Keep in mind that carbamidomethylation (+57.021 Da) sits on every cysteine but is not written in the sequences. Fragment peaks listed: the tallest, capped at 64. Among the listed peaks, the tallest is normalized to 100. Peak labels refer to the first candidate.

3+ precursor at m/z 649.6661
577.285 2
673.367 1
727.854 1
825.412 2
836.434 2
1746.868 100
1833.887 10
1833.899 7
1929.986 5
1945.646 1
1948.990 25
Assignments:
- 673.367: y5
- 836.434: y6
- 825.412: y12^2+
- 1746.868: y13
- 1833.899: y14
Hits:
  LSPEEVQK(+86.04)NYEHLFK, 40%

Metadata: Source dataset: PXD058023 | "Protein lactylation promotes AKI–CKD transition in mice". The sample is from Mus musculus. Sample details: material: kidney. Protein digestion was performed with trypsin. Instrument | timsTOF Pro. Processing: isotope clusters collapsed and converted to charge 1; other peaks left as measured.